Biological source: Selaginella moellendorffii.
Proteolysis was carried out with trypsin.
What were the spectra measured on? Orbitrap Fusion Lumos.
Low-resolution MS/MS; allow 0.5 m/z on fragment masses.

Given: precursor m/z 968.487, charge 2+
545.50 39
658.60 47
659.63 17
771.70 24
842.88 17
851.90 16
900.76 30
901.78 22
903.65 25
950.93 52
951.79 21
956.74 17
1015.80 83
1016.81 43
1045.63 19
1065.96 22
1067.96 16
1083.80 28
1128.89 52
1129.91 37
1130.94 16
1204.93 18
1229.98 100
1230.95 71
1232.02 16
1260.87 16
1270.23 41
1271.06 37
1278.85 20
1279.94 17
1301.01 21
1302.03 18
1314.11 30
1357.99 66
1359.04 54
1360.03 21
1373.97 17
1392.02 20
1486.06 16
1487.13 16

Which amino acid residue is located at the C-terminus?
Residue: arginine (R).

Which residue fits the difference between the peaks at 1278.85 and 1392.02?
The gap comes to 113.17. The residue that fits is leucine or isoleucine (L/I), residue mass 113.08.

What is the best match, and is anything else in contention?
FSSEQGATLDEIIQELR
Conf.: almost certain

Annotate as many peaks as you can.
[(1229.98, "y10"), (1015.80, "y8"), (1230.95, "y10 isotope"), (1357.99, "y12"), (1359.04, "y12 isotope"), (1128.89, "y9"), (658.60, "y5"), (1016.81, "y8 isotope"), (545.50, "y4"), (1129.91, "y9 isotope"), (900.76, "y7"), (903.65, "b9-H2O"), (771.70, "y6"), (901.78, "y7 isotope"), (1301.01, "y11"), (1278.85, "b12"), (1392.02, "b13"), (1302.03, "y11 isotope"), (659.63, "y5 isotope"), (1279.94, "b12 isotope"), (842.88, "y15-H2O^2"), (1373.97, "b13-H2O"), (851.90, "y15^2"), (1487.13, "y13 isotope"), (1260.87, "b12-H2O"), (1486.06, "y13")]

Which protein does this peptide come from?
O-methyltransferase domain-containing protein (SELMODRAFT_449343, D8TF94), residues 41 to 57 (other genes whose proteins hold it: 1).

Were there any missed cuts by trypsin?
The peptide contains none.

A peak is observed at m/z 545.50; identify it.
That peak, m/z 545.50, is y4: the last 4 residues (QELR), charge 1+.

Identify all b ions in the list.
b12 and b13.